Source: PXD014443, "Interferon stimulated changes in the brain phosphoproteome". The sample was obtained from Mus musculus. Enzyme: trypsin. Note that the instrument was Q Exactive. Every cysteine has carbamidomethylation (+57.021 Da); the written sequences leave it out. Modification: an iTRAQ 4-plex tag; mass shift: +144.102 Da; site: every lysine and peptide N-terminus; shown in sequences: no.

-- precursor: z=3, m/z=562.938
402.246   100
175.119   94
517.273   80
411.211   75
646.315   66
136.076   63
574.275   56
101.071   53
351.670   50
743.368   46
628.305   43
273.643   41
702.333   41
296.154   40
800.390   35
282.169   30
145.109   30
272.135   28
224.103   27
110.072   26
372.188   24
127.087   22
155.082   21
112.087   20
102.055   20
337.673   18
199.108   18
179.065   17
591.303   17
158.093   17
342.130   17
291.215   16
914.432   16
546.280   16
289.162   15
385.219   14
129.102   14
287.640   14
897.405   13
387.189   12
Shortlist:
#1 HEYQANGPEDLNR | very high, 99%
Mods: only the fixed ones
Theoretical neutral mass: 1685.7879 Da
Matched intensity: 85%
Bonds covered: 12 of 12
Protein's organism: Mus musculus
Observed mass: 1685.792 Da
Order not fixed by the main ion series: none
Peak identities:
m/z 101.071: Imm-Q
m/z 102.055: Imm-E
m/z 110.072: Imm-H
m/z 112.087: Imm-R-NH3
m/z 127.087: internal GP-CO
m/z 136.076: Imm-Y
m/z 145.109: intact tag
m/z 155.082: internal GP
m/z 158.093: y1-NH3
m/z 175.119: y1
m/z 272.135: y2-NH3
m/z 282.169: b1
m/z 287.640: b3++
m/z 289.162: y2
m/z 342.130: internal PED
m/z 351.670: b4++
m/z 372.188: y6++
m/z 385.219: y3-NH3
m/z 387.189: b5++
m/z 402.246: y3
m/z 411.211: b2
m/z 517.273: y4
m/z 546.280: a3
m/z 574.275: b3
m/z 628.305: y5-H2O
m/z 646.315: y5
m/z 702.333: b4
m/z 743.368: y6
m/z 800.390: y7
m/z 897.405: y8-NH3
m/z 914.432: y8